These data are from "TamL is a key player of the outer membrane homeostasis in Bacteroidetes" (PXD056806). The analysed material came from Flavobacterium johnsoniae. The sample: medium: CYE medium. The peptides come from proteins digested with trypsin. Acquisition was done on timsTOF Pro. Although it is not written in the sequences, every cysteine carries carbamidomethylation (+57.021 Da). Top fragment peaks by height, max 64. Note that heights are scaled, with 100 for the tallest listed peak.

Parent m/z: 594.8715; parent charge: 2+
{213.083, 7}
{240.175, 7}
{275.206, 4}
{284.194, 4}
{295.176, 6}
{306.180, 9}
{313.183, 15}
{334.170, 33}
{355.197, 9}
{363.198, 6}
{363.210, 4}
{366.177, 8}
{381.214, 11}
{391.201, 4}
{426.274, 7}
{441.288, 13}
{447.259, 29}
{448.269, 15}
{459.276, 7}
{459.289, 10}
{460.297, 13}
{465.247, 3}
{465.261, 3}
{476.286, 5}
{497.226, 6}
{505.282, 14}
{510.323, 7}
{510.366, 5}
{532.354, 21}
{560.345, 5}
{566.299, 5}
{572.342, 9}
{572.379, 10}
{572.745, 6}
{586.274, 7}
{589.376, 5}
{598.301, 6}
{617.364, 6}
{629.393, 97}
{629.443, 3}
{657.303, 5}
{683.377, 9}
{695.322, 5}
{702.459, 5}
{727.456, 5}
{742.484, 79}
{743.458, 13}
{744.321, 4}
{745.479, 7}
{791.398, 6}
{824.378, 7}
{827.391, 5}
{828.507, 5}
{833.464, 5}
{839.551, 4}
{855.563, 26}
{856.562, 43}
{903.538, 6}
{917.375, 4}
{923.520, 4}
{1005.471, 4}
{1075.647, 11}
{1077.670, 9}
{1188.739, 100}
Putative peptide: IGYILGLPSKK
Probability correct: 99%
Modified residues: none | Chemical formula: C57H97N13O14 | Calculated monoisotopic mass: 1187.7278 Da | Precursor mass error: +0.5 ppm | Explained intensity: 57% | Organism: Flavobacterium johnsoniae | Stretches of unproven order: G2-Y3, P8-S9
Interpreted peaks:
{213.083, 7} ?
{240.175, 7} ?
{275.206, 4} y2
{284.194, 4} int ILG
{295.176, 6} int PSK-H2O
{306.180, 9} a3
{313.183, 15} int PSK
{334.170, 33} b3
{355.197, 9} int GLPS
{363.198, 6} ?
{363.210, 4} ?
{366.177, 8} ?
{381.214, 11} ?
{391.201, 4} ?
{426.274, 7} ?
{441.288, 13} y4-H2O
{447.259, 29} b4
{448.269, 15} ?
{459.276, 7} ?
{459.289, 10} y4
{460.297, 13} ?
{465.247, 3} ?
{465.261, 3} ?
{476.286, 5} ?
{497.226, 6} ?
{505.282, 14} ?
{510.323, 7} ?
{510.366, 5} ?
{532.354, 21} ?
{560.345, 5} b5
{566.299, 5} ?
{572.342, 9} ?
{572.379, 10} y5
{572.745, 6} ?
{586.274, 7} ?
{589.376, 5} ?
{598.301, 6} ?
{617.364, 6} b6
{629.393, 97} y6
{629.443, 3} ?
{657.303, 5} ?
{683.377, 9} ?
{695.322, 5} ?
{702.459, 5} ?
{727.456, 5} ?
{742.484, 79} y7
{743.458, 13} ?
{744.321, 4} ?
{745.479, 7} ?
{791.398, 6} ?
{824.378, 7} ?
{827.391, 5} ?
{828.507, 5} ?
{833.464, 5} ?
{839.551, 4} ?
{855.563, 26} y8
{856.562, 43} ?
{903.538, 6} ?
{917.375, 4} ?
{923.520, 4} ?
{1005.471, 4} ?
{1075.647, 11} y10
{1077.670, 9} ?
{1188.739, 100} parent